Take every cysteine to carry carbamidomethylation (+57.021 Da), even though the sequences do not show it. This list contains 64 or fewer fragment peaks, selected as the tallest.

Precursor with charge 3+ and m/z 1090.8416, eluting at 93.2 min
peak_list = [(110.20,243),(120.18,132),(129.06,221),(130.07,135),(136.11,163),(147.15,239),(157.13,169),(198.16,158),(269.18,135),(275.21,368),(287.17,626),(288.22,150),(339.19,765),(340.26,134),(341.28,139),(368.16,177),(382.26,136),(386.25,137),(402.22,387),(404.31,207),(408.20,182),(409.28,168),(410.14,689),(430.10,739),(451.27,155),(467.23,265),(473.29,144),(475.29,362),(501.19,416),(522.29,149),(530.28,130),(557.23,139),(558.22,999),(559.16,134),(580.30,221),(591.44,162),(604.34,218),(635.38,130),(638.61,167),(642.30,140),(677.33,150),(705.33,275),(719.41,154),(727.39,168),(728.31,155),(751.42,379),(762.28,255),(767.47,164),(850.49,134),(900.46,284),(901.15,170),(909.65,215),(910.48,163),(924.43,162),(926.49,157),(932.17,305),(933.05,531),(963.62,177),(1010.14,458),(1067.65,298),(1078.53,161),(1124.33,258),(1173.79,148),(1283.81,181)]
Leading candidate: [-17.0265]-QTGCAGFGYVLDTVREPDKDDLVFEAEGAK
Probability: 0.99
Modifications: cyclisation to pyroglutamate on the N-terminus | Molecular formula: C143H216N36O50S | Error: -4.8 ppm | Cleavages seen: 19 of 29 | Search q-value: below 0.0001 | Measured neutral mass: 3269.503 Da
Assigned peaks:
120.18 → imm. F
136.11 → imm. Y
147.15 → y1
275.21 → y3
386.25 → y4-H2O
402.22 → a4
404.31 → y4
430.10 → b4
475.29 → y5
501.19 → b5
530.28 → a6
558.22 → b6
559.16 → b6 isotope
604.34 → y6
677.33 → a7 or b13^2
705.33 → b7
751.42 → y7
762.28 → b8
767.47 → y14^2
850.49 → y8
901.15 → y16-H2O^2
924.43 → y25^3
933.05 → b25^3
963.62 → y9
1010.14 → y18^2
1067.65 → y19^2
1078.53 → y10
1124.33 → y20^2
1173.79 → y21^2
1283.81 → y23^2

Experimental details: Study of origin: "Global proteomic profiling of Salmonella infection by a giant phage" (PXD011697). Conditions of this sample: organism: Salmonella enterica serovar Typhimurium; material: cells; medium: M9CA medium with glucose. The proteins were cleaved with trypsin. Acquisition instrument: Orbitrap Fusion Lumos. Fragment m/z values are accurate only to about 0.5.